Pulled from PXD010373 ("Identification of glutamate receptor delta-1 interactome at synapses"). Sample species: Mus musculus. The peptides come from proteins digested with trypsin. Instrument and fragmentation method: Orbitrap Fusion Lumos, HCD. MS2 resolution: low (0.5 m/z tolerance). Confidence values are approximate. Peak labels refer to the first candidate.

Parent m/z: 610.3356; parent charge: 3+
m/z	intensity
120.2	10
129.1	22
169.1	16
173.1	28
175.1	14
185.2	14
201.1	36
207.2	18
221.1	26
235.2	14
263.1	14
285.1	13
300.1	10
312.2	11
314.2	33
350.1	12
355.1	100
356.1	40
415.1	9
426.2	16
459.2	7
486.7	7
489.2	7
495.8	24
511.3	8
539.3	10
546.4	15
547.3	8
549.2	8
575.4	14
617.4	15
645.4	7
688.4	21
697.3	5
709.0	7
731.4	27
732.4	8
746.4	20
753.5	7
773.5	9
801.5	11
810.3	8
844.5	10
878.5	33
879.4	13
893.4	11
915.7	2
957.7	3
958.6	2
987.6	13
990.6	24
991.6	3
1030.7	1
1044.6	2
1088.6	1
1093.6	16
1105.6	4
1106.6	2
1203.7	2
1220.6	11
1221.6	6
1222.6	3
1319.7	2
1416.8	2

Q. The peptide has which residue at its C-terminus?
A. R, arginine.

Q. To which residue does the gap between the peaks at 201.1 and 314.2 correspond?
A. Between the peaks lies a gap of 113.1, matching leucine or isoleucine (L/I), for which the residue mass is 113.1.

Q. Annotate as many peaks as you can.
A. 175.1 -> y(1); 459.2 -> y(4); 546.4 -> y(5); 617.4 -> y(6); 731.4 -> y(7); 878.5 -> y(8); 1105.6 -> y(10); 1220.6 -> y(11); 1319.7 -> y(12); 1416.8 -> y(13); 709.0 -> y(13)^2; 201.1 -> b(2); 314.2 -> b(3); 207.2 -> b(4)^2; 1203.7 -> y(11)-NH3; 173.1 -> a(2); 120.2 -> Imm-F; 732.4 -> y(7) iso1; 879.4 -> y(8) iso1; 1106.6 -> y(10) iso1; 1221.6 -> y(11) iso1

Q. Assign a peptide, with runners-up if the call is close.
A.
1. SLLVPVDNIFNASQGVR	0.99

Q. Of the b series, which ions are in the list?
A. b2, b3 and b4.

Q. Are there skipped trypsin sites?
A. Missed cleavages: none.

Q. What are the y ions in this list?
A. y1, y4, y5, y6, y7, y8, y10, y11, y12 and y13.

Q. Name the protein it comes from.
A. E3 ubiquitin-protein ligase MYCBP2 (Mycbp2, Q7TPH6), residues 2542 to 2558.